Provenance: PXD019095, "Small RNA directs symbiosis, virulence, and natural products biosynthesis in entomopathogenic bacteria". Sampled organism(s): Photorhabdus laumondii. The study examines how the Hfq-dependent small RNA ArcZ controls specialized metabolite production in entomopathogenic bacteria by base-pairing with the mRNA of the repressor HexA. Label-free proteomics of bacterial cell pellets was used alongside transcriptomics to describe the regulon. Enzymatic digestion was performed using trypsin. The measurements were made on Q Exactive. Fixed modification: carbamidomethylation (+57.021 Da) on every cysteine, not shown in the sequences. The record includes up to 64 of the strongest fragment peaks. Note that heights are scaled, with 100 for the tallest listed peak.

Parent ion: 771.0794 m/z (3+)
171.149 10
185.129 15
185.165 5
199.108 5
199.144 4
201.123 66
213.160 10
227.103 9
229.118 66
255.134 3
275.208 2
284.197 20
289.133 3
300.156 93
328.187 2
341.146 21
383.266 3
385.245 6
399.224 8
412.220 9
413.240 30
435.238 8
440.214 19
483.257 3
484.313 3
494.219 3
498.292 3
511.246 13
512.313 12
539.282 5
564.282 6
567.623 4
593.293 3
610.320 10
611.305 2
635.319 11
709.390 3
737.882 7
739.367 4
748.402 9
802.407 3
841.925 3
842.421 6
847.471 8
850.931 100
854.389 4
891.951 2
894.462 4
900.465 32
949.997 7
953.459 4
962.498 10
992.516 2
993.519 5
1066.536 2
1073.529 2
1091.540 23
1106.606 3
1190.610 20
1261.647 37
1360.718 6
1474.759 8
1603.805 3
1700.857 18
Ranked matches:
#1 DIAIVVPENVAVEDVLAECKK | 99%
Formula: C101H171N25O34S
Monoisotopic mass: 2310.2141 Da
Precursor error: +1.0 ppm
Intensity explained: 92%
Cleavages seen: 18 of 20
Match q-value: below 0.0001
Protein: Phenylalanine--tRNA ligase beta subunit (pheT, Q7N3Q1)
Location: 709-729
Peak identities: int(VV-28) = 171.15, int(IA) = 185.13, int(IV-28) = 185.17, int(PE-28) = 199.11, int(VV) = 199.14, a2 = 201.12, int(IV) = 213.16, int(PE) = 227.10, b2 = 229.12, y2 = 275.21, int(AIV) = 284.20, int(CK) = 289.13, b3 = 300.16, int(DVL) = 328.19, int(PEN) = 341.15, int(AIVV) = 383.27, a4 = 385.25, int(VAVE) = 399.22, b4 = 413.24, y3 = 435.24, int(VPEN) = 440.21, a5 = 484.31, int(PENVA) = 511.25, b5 = 512.31, y4 = 564.28, int(PENVAV) = 610.32, y5 = 635.32, y13^2 = 737.88, y6 = 748.40, y14^2 = 802.41, y15-18^2 = 841.93, y15-17^2 = 842.42, y7 = 847.47, y15^2 = 850.93, y16-17^2 = 891.95, y16^2 = 900.47, y17^2 = 950.00, y8 = 962.50, y9-18 = 1073.53, y9 = 1091.54, y10 = 1190.61, y11 = 1261.65, y12 = 1360.72, y13 = 1474.76, y14 = 1603.81, y15 = 1700.86